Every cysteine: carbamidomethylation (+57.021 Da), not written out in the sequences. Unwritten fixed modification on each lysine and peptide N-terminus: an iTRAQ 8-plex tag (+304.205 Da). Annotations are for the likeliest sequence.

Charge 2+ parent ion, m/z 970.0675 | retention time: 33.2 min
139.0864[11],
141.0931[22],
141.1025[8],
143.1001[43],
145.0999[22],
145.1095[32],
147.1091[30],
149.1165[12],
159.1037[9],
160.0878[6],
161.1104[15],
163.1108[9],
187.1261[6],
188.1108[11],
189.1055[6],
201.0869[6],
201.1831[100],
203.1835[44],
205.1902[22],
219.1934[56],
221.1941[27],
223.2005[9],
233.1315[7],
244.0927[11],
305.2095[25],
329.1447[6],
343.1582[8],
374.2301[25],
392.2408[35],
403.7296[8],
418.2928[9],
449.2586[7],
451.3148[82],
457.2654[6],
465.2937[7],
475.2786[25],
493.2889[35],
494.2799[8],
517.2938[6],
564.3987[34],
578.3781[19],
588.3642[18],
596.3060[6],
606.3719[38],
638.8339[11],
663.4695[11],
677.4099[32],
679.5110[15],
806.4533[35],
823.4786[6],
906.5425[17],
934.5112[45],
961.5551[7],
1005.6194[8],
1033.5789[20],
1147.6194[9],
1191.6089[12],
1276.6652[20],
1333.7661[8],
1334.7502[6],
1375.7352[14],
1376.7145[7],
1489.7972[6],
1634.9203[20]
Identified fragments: y1 +K 451.3148; y2 +L 564.3987; y3 +V 663.4695; y5 +NE 906.5425; y6 +V 1005.6194; y9 +AEQ 1333.7661; b1 +S 392.2408; b2 +T 493.2889; b3 +I 606.3719; b4 +A 677.4099; b5 +E 806.4533; b6 +Q 934.5112; b7 +V 1033.5789; b8 +N 1147.6194; b9 +E 1276.6652; b10 +V 1375.7352; b2-H2O 475.2786; b3-H2O 588.3642; a2 465.2937; a3 578.3781; precursor-NH3²⁺ 961.5551; internal AE 201.0869; internal NE 244.0927; internal AEQ 329.1447; internal VNE 343.1582; tag ion 305.2095
Putative peptide: STIAEQVNEVLK
How sure: near certain
Modified residues: only the fixed ones
Molecular formula: C71[13C]14H147N21[15N]2O27
Precursor error: -2.2 ppm
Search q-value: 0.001
Source protein: Glyceraldehyde-3-phosphate dehydrogenase (MAE_25030, B0JHH3)
Protein's organism: Microcystis aeruginosa
Residues whose order the peaks leave open: none

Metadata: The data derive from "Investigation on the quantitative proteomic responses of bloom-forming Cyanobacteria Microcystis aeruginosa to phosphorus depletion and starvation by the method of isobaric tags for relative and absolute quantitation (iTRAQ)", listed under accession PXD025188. The sample is from Microcystis aeruginosa. Experimental condition: strain: FACHB-905; material: cells; medium: BG-11 with varied phosphorus; time: 7 days; mixed conditions: phosphorus 5.4 mg/L (2 replicates), 0.054 mg/L (3 replicates), 0 mg/L (3 replicates); fraction: SCX fraction 6. Digestion: trypsin. Acquired on Q Exactive HF with HCD.